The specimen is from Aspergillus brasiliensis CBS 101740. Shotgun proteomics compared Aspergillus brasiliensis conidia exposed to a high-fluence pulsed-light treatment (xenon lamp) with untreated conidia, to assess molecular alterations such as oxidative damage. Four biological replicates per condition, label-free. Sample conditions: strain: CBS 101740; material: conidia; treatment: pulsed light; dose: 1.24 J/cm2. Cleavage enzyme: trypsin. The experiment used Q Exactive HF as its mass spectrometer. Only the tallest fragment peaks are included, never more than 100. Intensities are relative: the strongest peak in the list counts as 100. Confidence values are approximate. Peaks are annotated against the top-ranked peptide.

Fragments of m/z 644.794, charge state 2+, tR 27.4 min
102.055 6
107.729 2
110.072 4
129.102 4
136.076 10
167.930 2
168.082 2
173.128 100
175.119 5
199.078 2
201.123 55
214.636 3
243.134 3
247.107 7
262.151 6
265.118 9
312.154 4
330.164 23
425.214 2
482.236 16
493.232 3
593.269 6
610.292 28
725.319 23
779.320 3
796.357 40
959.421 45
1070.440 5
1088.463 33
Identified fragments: 175.12 = y1 +R, 262.15 = y2 +S, 425.21 = y3 +Y, 482.24 = y4 +G, 610.29 = y5 +Q, 725.32 = y6 +D, 796.36 = y7 +A, 959.42 = y8 +Y, 1088.46 = y9 +E, 201.12 = b2 +SL, 330.16 = b3 +E, 493.23 = b4 +Y, 593.27 = y5-NH3, 312.15 = b3-H2O, 173.13 = a2, 243.13 = int LE, 102.06 = immonium E, 136.08 = immonium Y
Possible peptides:
  SLEYADQGYSR: 99%
Mods: none | Matched intensity: 90% | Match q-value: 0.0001 | Protein: Pathogenesis associated protein Cap20 (ASPBRDRAFT_44872, A0A1L9UG54) | Organism: Aspergillus brasiliensis | Precursor neutral mass: 1287.573 Da | Stretches of unproven order: S1-L2